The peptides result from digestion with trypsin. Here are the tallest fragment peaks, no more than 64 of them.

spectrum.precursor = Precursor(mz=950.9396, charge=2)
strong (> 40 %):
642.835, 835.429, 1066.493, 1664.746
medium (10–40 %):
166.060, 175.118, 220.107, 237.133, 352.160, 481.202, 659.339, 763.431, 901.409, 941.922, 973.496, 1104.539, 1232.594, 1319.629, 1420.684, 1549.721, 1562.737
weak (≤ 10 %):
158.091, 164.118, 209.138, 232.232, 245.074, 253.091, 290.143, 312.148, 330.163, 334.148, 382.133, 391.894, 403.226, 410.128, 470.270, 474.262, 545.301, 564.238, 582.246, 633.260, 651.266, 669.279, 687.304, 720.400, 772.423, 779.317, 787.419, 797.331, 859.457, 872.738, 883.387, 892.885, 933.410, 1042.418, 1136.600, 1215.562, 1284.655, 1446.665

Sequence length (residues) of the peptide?
Peptide length = 17 residues.

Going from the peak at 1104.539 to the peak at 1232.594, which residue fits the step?
Gap of 128.055 observed, consistent with residue mass 128.059 for glutamine (Q).

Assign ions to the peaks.
y1 175.118
y2 290.143
y3 403.226
y4 474.262
y5 545.301
y6 659.339
y7 772.423
y8 859.457
y9 973.496
y10 1104.539
y11 1232.594
y12 1319.629
y13 1420.684
y14 1549.721
y15 1664.746
y16^2 901.409
b2 237.133
b3 352.160
b4 481.202
b5 582.246
b6 669.279
b7 797.331
b9 1042.418
y1-NH3 158.091
y11-NH3 1215.562
y16-NH3^2 892.885
b3-H2O 334.148
b5-H2O 564.238
b6-H2O 651.266
b7-H2O 779.317
a2 209.138
precursor-H2O^2 941.922
int DE 245.074
int HD 253.091
int HDE 382.133

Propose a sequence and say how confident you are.
VHDETSQMNSINAAIDR
Certainty: 99%
Runners-up: none close

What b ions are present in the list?
b2, b3, b4, b5, b6, b7 and b9.